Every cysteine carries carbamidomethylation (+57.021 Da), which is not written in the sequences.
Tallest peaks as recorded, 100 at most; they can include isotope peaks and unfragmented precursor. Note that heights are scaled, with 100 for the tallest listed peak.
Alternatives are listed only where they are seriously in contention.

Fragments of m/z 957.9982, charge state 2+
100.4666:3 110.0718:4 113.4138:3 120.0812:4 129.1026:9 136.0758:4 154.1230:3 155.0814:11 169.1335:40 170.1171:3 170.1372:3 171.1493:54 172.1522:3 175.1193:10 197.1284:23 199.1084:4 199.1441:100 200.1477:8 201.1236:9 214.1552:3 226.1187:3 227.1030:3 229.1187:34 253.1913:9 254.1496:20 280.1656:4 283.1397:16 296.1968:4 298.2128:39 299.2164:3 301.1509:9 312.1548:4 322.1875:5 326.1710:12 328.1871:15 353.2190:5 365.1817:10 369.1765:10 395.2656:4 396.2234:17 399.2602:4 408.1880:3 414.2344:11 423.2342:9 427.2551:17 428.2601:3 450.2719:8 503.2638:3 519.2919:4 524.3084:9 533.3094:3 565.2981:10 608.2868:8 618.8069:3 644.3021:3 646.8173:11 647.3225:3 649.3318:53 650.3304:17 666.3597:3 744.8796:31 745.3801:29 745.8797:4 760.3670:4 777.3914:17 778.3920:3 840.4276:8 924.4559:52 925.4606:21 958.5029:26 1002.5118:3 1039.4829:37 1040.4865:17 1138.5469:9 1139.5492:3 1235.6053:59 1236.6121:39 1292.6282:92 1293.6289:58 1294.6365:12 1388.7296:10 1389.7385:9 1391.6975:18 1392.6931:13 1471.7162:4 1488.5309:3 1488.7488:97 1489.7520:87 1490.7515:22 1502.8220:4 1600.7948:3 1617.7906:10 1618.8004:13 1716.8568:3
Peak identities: 199.1441 b2 | 1488.7488 y13 | 1292.6282 y11 | 1489.7520 y13+i | 1235.6053 y10 | 1293.6289 y11+i | 171.1493 a2 | 649.3318 y5 | 924.4559 y7 | 169.1335 int PV-28 | 1236.6121 y10+i | 298.2128 b3 | 1039.4829 y8 | 229.1187 int VE | 744.8796 y13(2+) | 745.3801 y13(2+)+i | 197.1284 int PV | 1490.7515 y13+2i | 925.4606 y7+i | 254.1496 int PVG | 1391.6975 y12 | 1040.4865 y8+i | 777.3914 y6 | 427.2551 b4 | 650.3304 y5+i | 328.1871 int VVE | 1618.8004 y14+i | 1392.6931 y12+i | 1294.6365 y11+2i | 326.1710 int VEP | 155.0814 int GP | 646.8173 y11(2+) | 369.1765 int GPVD | 565.2981 int PVGPVD | 1617.7906 y14 | 175.1193 y1 | 201.1236 int VE-28 | 423.2342 y3 | 524.3084 b5 | 1138.5469 y9 | 200.1477 b2+i | 450.2719 int PVGPV | 353.2190 int VGPV | 322.1875 y2 | 760.3670 y6-17 | 120.0812 imm. F | 399.2602 a4 | 1471.7162 y13-17 | 199.1084 int EP-28 | 745.8797 y13(2+)+2i | 312.1548 int PVD | 1716.8568 y15 | 778.3920 y6+i | 1139.5492 y9+i | 647.3225 y11(2+)+i | 172.1522 a2+i | 428.2601 b4+i | 227.1030 int EP | 299.2164 b3+i | 226.1187 int QP | 170.1372 int PV-28+i
Top candidate: VVVEPVGPVDFQPETFR (confidence 0.99)
Modified residues: none
Elemental formula: C89H135N21O26
Monoisotopic mass: 1913.9887 Da
Error: -3.6 ppm
Share of listed intensity explained: 86%
From protein: Large ribosomal subunit protein mL37 (Mrpl37, Q921S7)
Protein positions: 396-412

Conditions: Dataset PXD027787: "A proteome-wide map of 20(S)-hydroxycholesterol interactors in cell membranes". The sample material stems from Mus musculus. Proteins were cut into peptides with trypsin. Ion dissociation was performed by HCD.